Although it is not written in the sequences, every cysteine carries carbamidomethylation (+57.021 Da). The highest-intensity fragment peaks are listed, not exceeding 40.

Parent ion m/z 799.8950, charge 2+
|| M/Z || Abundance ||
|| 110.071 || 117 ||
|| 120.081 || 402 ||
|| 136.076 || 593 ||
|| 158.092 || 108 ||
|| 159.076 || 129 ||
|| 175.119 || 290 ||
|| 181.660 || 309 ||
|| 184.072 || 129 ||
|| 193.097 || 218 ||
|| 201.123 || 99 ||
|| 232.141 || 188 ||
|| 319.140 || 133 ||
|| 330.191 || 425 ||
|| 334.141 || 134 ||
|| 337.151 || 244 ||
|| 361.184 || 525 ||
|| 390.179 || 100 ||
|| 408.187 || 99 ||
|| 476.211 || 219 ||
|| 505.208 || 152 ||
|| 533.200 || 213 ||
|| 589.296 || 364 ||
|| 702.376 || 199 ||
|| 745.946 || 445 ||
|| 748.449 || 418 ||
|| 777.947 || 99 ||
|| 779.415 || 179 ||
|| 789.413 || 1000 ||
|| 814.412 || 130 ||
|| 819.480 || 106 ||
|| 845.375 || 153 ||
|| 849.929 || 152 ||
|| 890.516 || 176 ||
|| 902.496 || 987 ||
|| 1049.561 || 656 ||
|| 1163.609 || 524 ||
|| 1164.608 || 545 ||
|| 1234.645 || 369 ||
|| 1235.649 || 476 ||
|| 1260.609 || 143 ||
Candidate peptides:
1) GSGYANFLSILDEGR	99%
Mods: none; Chemical formula: C70H107N19O24; Monoisotopic mass: 1597.7736 Da; Precursor error: +1.1 ppm; Share of listed intensity explained: 66%; Backbone bonds with an ion: 11 of 14; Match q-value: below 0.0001; Source protein: Possible acyl-CoA dehydrogenase FadE19 (MMGC) (fadE19, I6Y0W5); Observed mass: 1597.775 Da
Interpreted peaks: imm(F) = 120.081, imm(Y) = 136.076, y1-NH3 = 158.092, y1 = 175.119, b3-H2O = 184.072, internal LS = 201.123, y2 = 232.141, y3 = 361.184, y4 = 476.211, b6-NH3 = 533.200, y5 = 589.296, y6 = 702.376, y7 = 789.413, y8 = 902.496, y9 = 1049.561, y10 = 1163.609, y10 isotope = 1164.608, y11 = 1234.645, y11 isotope = 1235.649

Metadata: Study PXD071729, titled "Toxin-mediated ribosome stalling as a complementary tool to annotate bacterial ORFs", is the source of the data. Sample source (organism): Mycobacterium tuberculosis H37Rv. Peptides were produced with trypsin as the protease. Which instrument? Orbitrap Eclipse.